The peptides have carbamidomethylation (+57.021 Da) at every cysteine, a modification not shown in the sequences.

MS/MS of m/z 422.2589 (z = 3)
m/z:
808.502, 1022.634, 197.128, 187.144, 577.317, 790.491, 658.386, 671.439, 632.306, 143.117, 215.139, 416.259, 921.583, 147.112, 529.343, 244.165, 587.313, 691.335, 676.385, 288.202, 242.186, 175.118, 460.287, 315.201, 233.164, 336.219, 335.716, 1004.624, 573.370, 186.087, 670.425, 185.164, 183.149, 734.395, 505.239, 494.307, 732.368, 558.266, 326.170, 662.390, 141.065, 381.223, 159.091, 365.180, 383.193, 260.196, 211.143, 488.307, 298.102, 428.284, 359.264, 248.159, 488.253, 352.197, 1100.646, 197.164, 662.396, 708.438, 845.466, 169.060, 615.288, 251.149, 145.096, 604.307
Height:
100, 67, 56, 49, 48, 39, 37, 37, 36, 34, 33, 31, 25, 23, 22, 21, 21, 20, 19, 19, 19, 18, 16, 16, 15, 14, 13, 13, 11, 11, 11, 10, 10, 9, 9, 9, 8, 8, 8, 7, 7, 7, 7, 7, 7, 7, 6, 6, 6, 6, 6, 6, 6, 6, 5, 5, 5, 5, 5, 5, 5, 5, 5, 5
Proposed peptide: EITIHTK[Methyl]LPAK (0.90)
Mods: methylation on K7
Chemical formula: C58H101N15O16
Theoretical neutral mass: 1263.7551 Da
Error: -0.2 ppm
Species: Homo sapiens
Labelled peaks: 147.112 -> y1 | 315.201 -> y3 | 428.284 -> y4 | 671.439 -> y6 | 808.502 -> y7 | 921.583 -> y8 | 1022.634 -> y9 | 790.491 -> y7-H2O | 1004.624 -> y9-H2O | 326.170 -> b3-H2O | 1100.646 -> b10-H2O | 215.139 -> a2 | 416.259 -> precursor-H2O^3 | 352.197 -> internal TIH | 381.223 -> internal HTK[Methyl] | 494.307 -> internal IHTK[Methyl]

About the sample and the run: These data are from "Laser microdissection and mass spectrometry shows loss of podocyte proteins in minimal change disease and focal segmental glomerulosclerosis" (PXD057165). Origin (species): Homo sapiens. Sample details: material: kidney glomeruli (laser-microdissected, FFPE biopsy); clinical group: membranous nephropathy. The proteins were cleaved with trypsin. Instrument: Q Exactive.